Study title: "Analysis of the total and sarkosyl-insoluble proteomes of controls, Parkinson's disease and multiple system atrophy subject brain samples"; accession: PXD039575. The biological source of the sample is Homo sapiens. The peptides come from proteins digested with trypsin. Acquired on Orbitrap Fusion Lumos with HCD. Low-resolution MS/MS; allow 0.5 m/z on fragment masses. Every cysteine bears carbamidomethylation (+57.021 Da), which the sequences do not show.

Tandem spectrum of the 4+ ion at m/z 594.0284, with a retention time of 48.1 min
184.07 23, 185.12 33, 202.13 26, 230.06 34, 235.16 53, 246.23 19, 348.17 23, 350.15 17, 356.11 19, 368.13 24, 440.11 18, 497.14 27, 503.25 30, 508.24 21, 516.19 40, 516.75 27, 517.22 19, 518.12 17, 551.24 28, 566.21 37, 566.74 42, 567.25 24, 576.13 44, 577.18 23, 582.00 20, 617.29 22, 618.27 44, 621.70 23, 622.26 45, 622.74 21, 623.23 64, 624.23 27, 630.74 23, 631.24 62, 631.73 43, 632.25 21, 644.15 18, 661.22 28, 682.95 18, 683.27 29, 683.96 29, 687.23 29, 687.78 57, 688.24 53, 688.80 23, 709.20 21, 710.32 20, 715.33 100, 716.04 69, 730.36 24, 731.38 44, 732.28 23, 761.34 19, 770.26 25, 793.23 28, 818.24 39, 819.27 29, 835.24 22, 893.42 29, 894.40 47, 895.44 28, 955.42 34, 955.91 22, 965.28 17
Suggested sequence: NDPHLCDFIETHYLN[Deamidated]EQVK
How sure: good
Also possible: NDPHLCDFIETHYLNEQ[Deamidated]VK (speculative)
Positional isomers that this scan does not fully resolve.
Modified residues: deamidation on N15
Theoretical neutral mass: 2372.0743 Da
Mass error: +4.3 ppm
Share of listed intensity explained: 36%
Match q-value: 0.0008
Protein's organism: Homo sapiens
Observed mass: 2372.084 Da
Stretches of unproven order: N1-D2, L5-D7, E16-Q17, V18-K19
Fragment matches (best match): y17+++ (715.33), y10++ (631.24), y11++ (687.78), y7 (894.40), y5 (618.27), y6 (731.38), y9++ (566.74), y8++ (516.19), b2 (230.06), y15++ (955.42), y4 (503.25), y16+++ (683.27), y7 isotope (895.44), a2 (202.13), y6 isotope (732.28), b10++ (621.70), b7-NH3 (835.24), y2 (246.23), y12++ (761.34)